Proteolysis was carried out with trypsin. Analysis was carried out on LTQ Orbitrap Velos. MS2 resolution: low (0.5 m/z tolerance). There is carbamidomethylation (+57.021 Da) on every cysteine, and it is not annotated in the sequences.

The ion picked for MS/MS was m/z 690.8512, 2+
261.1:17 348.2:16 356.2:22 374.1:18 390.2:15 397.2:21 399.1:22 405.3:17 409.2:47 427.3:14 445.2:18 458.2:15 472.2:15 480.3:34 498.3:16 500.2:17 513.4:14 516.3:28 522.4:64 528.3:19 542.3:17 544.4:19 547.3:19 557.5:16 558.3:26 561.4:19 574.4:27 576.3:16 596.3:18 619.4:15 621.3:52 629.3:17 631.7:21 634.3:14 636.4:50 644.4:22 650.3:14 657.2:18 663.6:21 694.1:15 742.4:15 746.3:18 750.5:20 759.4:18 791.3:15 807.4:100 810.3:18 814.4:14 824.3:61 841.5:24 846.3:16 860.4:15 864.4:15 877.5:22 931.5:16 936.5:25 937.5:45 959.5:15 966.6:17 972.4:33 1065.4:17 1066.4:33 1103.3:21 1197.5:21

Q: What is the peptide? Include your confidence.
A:
1. IAMEEGEVLYAR, 99%

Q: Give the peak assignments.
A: 807.4 [y7], 522.4 [y4], 621.3 [y5], 409.2 [y3], 972.4 [b9], 574.4 [b5], 936.5 [y8], 841.5 [b8-H2O], 750.5 [y6], 445.2 [b4], 1065.4 [y9], 742.4 [b7-H2O], 427.3 [b4-H2O], 634.3 [y11^2]

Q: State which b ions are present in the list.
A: b4, b5 and b9.